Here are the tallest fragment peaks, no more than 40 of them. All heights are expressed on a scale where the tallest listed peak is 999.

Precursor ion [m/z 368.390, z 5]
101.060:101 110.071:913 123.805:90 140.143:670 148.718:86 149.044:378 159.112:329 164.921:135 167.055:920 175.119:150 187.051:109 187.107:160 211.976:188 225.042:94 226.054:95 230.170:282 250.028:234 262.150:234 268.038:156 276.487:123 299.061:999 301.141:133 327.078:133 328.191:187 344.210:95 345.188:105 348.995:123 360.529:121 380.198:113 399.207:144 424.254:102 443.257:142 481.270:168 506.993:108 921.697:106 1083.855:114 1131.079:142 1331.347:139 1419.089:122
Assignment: [TMT6plex]-NHHAS[Phospho]PEK[TMT6plex]HSR, probability 99%
PTMs: a TMT 6/10/11-plex tag on the N-terminus, phosphorylation on S5 and a TMT 6/10/11-plex tag on K8 | Molecular formula: C69[13C]8H123N24[15N]2O24P | Calculated mass: 1836.9150 Da | Cleavages seen: 8 of 10 | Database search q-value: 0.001 | Protein's organism: Danio rerio
Fragment matches: y1 (175.119); y2 (262.150); y3 (399.207); y5²⁺ (443.257); y6³⁺ (328.191); b1 (344.210); b2 (481.270); b4²⁺ (345.188); immonium H (110.071); intact tag (230.170)

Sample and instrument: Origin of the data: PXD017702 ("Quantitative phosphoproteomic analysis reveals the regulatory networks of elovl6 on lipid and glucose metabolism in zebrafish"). Biological source: Danio rerio. Sample details: material: liver; extract: IMAC phosphopeptide enrichment; tmt mix: wild type and elovl6 knockout livers. The digesting enzyme was trypsin. Fragment spectra were generated by HCD and measured on Q Exactive Plus.